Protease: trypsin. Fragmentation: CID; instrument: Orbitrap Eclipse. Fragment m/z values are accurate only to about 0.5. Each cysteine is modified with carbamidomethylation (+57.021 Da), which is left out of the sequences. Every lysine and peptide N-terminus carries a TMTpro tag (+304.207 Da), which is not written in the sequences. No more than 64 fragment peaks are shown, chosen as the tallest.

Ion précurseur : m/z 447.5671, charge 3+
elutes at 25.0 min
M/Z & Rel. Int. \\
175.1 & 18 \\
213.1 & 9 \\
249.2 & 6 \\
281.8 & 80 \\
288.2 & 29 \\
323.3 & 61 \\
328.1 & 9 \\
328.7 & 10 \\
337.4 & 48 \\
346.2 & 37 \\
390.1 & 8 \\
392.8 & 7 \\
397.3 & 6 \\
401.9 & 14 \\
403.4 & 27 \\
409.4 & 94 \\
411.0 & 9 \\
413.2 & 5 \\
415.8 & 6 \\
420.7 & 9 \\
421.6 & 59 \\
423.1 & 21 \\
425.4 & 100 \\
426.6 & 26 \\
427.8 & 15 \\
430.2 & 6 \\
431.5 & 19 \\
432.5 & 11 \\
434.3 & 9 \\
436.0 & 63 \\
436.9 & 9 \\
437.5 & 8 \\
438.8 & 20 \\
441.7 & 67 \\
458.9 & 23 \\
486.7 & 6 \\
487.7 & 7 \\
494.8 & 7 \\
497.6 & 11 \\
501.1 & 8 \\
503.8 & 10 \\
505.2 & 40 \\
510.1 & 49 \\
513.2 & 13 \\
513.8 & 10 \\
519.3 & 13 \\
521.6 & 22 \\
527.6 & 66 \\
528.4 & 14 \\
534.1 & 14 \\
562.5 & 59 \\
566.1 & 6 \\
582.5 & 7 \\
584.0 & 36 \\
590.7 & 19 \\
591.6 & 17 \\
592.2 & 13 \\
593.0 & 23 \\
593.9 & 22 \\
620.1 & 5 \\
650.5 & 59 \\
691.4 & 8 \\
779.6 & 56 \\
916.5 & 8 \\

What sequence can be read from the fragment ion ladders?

Precursor: m/z 447.5671; charge: 3+; neutral mass: 1339.679 Da.

y series, C-terminal residue first, counted from water plus a proton (19.018):
y1 175.1: +156.1 = R
y2 288.2: +113.1 = L/I
y3 425.4: +137.2 = H
y4 562.5: +137.1 = H
y5 691.4: +128.9 = E
How far from the last y ion to MH+? 649.3 = residues not identified by this step

b ions, from the N-terminus, starting at a proton (1.007):
b2 521.6: +520.6 = a gap (could be D + T, or E + S, after taking off the terminal +304.21, in either order)
b3 650.5: +128.9 = E
b4 779.6: +129.1 = E
b5 916.5: +136.9 = H
MH+ - H2O - last b ion: 406.2 = residues not identified by this step

These singly charged ions give only part of the sequence: {520.6}EEHHLR. Leu and Ile weigh the same, so both are written L.

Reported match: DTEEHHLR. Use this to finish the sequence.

520.6: [+304.2071]-DT, 520.282 by calculation
Calculated mass 1339.681 Da; observed 1339.679 Da.

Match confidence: confident, 99%
Matched peaks: y1 175.1, y4++ 281.8, y2 288.2, y5++ 346.2, y6++ 411.0, y3 425.4, y3 isotope 426.6, precursor-H2O+++ 441.7, b5++ 458.9, b2 521.6, b6++ 527.6, y4 562.5, b7++ 584.0, b3 650.5, y5 691.4, b4 779.6, b5 916.5